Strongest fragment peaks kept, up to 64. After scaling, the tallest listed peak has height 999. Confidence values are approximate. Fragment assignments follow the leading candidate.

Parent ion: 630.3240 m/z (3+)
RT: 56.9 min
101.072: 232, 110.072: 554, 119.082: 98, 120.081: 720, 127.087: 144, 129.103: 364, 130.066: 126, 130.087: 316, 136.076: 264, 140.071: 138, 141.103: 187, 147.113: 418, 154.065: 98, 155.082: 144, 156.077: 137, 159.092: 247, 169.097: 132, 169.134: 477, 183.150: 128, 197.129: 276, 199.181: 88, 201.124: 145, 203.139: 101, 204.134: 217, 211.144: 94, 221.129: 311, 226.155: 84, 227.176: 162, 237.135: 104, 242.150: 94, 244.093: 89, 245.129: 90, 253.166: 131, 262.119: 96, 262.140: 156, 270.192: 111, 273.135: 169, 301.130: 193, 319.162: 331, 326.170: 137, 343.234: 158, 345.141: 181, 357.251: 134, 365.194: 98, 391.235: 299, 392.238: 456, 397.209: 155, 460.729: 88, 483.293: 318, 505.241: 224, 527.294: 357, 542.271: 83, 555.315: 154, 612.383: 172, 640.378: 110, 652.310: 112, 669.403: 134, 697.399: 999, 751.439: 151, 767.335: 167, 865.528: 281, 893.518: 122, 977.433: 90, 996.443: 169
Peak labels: y1 +K 147.113, y2 +D(+57.02) 319.162, y3 +W 505.241, y4 +F 652.310, y5 +D 767.335, y7 +TQ 996.443, b2 +LR 270.192, b4 +EQ 527.294, b5 +L 640.378, b6 +G 697.399, b8 +PV 893.518, y1-H2O 129.103, y1-NH3 130.087, b2-NH3 253.166, b2-NH3^2 127.087, a5 612.383, a6 669.403, a8 865.528, int(TQD) 345.141, immonium Q 101.072, immonium F 120.081, immonium W 159.092
Peptide call: LREQLGPVTQDFWD(+57.02)K
Confidence: likely
Other candidates: none

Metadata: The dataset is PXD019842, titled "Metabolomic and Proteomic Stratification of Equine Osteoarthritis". The sample comes from Equus caballus. The sample: material: synovial fluid; extract: ProteoMiner depleted. Digestion: trypsin. The mass spectrometer was Q Exactive.